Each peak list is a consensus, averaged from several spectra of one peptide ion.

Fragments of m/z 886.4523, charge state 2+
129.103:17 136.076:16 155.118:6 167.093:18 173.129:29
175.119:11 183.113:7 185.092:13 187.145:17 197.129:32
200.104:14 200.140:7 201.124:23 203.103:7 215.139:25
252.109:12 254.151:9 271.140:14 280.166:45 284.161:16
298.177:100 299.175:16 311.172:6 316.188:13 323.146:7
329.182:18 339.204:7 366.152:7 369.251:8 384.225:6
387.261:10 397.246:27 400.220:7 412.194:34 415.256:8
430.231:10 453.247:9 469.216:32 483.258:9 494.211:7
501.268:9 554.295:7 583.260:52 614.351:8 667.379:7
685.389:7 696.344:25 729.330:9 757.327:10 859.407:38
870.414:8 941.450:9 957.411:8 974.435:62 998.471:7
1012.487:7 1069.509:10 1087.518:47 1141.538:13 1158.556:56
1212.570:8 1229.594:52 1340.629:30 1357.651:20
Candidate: ITTVQAAIDYINGH[+57.0215]QA
How sure: secure, 99%
Formula: C77H122N22O26 | Bond coverage: 12 of 15 | Source protein: Acyl carrier protein (acpP, P0A6A8) | Position in protein: 63-78
Annotation: 298.177 is b3-H2O, 974.435 is y8, 1158.556 is y10, 583.260 is y5, 1229.594 is y11, 1087.518 is y9, 859.407 is y7, 412.194 is y3, 197.129 is b2-H2O, 469.216 is y4, 1340.629 is y12-NH3, 173.129 is internal TV-CO, 397.246 is b4-H2O, 215.139 is b2, 696.344 is y6, 201.124 is internal TV, 1357.651 is y12, 329.182 is internal TVQ, 187.145 is a2, 136.076 is immonium Y, 299.175 is internal VQA, 271.140 is internal QAA, 200.104 is y2-H2O, 316.188 is b3, 1141.538 is y10-NH3, 185.092 is internal TT-H2O, 252.109 is internal GH[+57.0215], 430.231 is internal TTVQ, 387.261 is a4, 1069.509 is y9-H2O, 957.411 is y8-NH3, 1212.570 is y11-NH3, 415.256 is b4, 614.351 is b6, 366.152 is internal NGH[+57.0215], 203.103 is internal TT, 400.220 is internal TVQA, 183.113 is internal TV-H2O, 323.146 is internal H[+57.0215]Q, 685.389 is b7, 667.379 is b7-H2O, 494.211 is internal NGH[+57.0215]Q, 311.172 is internal TVQ-H2O, 384.225 is internal QAAI

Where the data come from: The sample was obtained from Escherichia coli. Fragment ions were generated by HCD.